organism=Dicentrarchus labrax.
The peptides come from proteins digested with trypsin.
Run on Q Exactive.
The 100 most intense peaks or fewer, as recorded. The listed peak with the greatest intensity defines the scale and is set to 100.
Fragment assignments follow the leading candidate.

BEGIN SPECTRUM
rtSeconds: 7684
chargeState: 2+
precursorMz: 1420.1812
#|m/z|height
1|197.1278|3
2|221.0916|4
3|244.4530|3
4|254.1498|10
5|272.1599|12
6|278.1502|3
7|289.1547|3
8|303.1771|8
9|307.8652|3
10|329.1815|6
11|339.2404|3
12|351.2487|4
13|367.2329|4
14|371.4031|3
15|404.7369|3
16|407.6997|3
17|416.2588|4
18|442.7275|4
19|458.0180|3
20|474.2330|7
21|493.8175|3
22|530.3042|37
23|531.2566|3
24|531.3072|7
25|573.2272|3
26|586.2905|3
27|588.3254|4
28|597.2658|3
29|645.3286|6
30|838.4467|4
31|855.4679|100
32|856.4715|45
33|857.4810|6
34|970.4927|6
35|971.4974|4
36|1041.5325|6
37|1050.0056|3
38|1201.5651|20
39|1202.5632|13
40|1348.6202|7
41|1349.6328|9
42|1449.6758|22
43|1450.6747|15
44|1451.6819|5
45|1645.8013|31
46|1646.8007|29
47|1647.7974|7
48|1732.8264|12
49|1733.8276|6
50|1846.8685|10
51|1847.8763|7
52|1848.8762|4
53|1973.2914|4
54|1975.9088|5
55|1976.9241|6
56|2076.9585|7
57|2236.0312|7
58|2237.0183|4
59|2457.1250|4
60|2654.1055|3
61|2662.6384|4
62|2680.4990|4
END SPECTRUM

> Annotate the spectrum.
y2 +QR: 303.1771
y3 +I: 416.2588
y4 +N: 530.3042
y5 +D: 645.3286
y7 +PL: 855.4679
y8 +D: 970.4927
y9 +A: 1041.5325
y10 +C[Carbamidomethyl]: 1201.5651
y11 +F: 1348.6202
y12 +T: 1449.6758
y14 +PV: 1645.8013
y15 +S: 1732.8264
y16 +N: 1846.8685
y17 +E: 1975.9088
y18 +T: 2076.9585
b3 +GIT: 272.1599
y7-NH3: 838.4467
b3-H2O: 254.1498
b4-H2O: 367.2329
int(PV): 197.1278
int(GY): 221.0916
y4 13C: 531.3072
y7 13C: 856.4715
y7 13C2: 857.4810
y8 13C: 971.4974
y10 13C: 1202.5632
y11 13C: 1349.6328
y12 13C: 1450.6747
y12 13C2: 1451.6819
y14 13C: 1646.8007
y14 13C2: 1647.7974
y15 13C: 1733.8276
y16 13C: 1847.8763
y16 13C2: 1848.8762
y17 13C: 1976.9241

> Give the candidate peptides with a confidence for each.
GITIGYGTTENSPVTFC[Carbamidomethyl]ADPLDNIQR [0.99]

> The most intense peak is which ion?
m/z 855.4679 corresponds to y7, i.e. the last 7 residues (PLDNIQR), charge 1+.